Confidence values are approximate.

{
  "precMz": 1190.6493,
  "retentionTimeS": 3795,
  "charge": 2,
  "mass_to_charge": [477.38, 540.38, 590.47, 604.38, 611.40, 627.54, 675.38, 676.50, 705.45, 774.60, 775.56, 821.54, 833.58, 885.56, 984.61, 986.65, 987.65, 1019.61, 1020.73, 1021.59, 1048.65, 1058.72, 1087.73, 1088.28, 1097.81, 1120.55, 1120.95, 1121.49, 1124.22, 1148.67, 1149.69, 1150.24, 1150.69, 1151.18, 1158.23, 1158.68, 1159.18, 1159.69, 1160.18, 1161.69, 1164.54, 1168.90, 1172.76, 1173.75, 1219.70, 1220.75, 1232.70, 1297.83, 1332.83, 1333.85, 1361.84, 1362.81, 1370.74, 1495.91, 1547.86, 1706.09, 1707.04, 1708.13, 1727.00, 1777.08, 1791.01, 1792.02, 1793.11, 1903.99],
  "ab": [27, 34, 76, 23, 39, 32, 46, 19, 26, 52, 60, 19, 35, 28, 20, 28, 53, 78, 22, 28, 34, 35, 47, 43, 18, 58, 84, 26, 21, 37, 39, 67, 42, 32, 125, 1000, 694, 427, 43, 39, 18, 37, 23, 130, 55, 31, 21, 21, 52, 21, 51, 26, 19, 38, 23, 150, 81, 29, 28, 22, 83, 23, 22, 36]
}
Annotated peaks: 477.38 = y2 | 590.47 = y3 | 705.45 = y4 | 833.58 = y5 | 1019.61 = y6 | 1148.67 = y7 | 1219.70 = y8 | 1332.83 = y9 | 1495.91 = y10 | 1706.09 = y12 | 1777.08 = y13 | 604.38 = b3 | 675.38 = b4 | 885.56 = b6 | 1048.65 = b7 | 1161.69 = b8 | 1232.70 = b9 | 1361.84 = b10 | 1547.86 = b11 | 1791.01 = b13 | 1903.99 = b14 | 676.50 = b4 isotope | 1220.75 = y8 isotope | 1362.81 = b10 isotope | 1707.04 = y12 isotope | 1792.02 = b13 isotope
Putative peptide: (tmt)-LM(ox)NAPLYLAEWQN(deam)ITK(tmt), probability 98%
Modified residues: a TMT 6/10/11-plex tag on the N-terminus, oxidation on M2, deamidation on N13 and a TMT 6/10/11-plex tag on K16 | Monoisotopic mass: 2379.2914 Da | Precursor mass error: -3.1 ppm | Explained intensity: 25% | Bonds covered: 11 of 15 | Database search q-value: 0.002 | Residues the ladder does not order: L1-N3, P5-L6, T15-K16

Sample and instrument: Source organism: Mus musculus. Protease for the digest: trypsin. The spectra come from Orbitrap Fusion Lumos, and fragmentation was by CID. Fragment masses are of low resolution, good to about 0.5 m/z.